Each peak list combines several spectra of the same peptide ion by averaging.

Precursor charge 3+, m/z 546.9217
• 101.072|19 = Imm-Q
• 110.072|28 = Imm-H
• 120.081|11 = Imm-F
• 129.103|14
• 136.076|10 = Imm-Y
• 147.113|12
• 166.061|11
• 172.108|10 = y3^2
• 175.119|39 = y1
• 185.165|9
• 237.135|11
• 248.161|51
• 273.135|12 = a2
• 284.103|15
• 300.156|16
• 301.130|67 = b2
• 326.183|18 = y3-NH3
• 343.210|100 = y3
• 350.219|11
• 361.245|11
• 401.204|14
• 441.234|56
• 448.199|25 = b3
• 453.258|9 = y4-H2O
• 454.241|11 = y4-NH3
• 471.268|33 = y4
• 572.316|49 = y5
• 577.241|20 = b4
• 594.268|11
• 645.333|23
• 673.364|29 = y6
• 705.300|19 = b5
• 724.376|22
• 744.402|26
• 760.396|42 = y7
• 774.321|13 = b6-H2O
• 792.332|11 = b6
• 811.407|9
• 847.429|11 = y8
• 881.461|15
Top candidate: YHFEQSSSTTQPAR (confidence 0.99)
Chemical formula: C70H103N21O25 | Explained intensity: 63% | Cleavages seen: 11 of 13 | Order not shown by the fragments: Y1-H2, P12-A13

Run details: Taxon: Escherichia coli. The experiment used HCD for fragmentation.